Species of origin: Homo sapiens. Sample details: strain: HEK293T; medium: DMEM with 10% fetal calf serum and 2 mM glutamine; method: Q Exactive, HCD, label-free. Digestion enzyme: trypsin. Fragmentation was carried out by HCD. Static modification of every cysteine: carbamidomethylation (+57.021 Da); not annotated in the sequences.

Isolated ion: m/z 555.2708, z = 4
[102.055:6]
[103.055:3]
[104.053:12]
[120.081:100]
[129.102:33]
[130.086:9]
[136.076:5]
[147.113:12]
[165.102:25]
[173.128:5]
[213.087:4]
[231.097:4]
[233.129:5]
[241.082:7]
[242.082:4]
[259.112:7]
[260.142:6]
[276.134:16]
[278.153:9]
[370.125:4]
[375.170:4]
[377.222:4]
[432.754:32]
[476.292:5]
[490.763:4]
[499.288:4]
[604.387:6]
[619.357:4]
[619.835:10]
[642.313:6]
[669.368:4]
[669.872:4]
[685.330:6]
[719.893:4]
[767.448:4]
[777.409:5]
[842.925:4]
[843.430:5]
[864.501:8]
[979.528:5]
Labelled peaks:
| m/z | ion |
|---|---|
| 147.113 | y(1) +K |
| 278.153 | y(2) +M |
| 377.222 | y(3) +V |
| 476.292 | y(4) +V |
| 604.387 | y(5) +K |
| 767.448 | y(6) +Y |
| 864.501 | y(7) +P |
| 432.754 | y(7)^2 |
| 979.528 | y(8) +D |
| 619.835 | y(10)^2 +MK |
| 669.368 | y(11)^2 +V |
| 719.893 | y(12)^2 +T |
| 777.409 | y(13)^2 +D |
| 842.925 | y(14)^2 +M |
| 276.134 | b(2) +FQ |
| 129.102 | y(1)-18 |
| 130.086 | y(1)-17 |
| 260.142 | y(2)-18 |
| 213.087 | internal DP |
| 375.170 | internal MKD |
| 102.055 | immonium E |
| 104.053 | immonium M |
| 120.081 | immonium F |
| 136.076 | immonium Y |
| 669.872 | y(11)^2 isotope |
| 843.430 | y(14)^2 isotope |
Call: FQEEMDTVMKDPYKVVMK (99%)
Mods: none | Error: +0.9 ppm | Explained intensity: 78% | Backbone bonds with an ion: 14 of 17 | Source protein: Nucleolar GTP-binding protein 2 (GNL2, Q13823)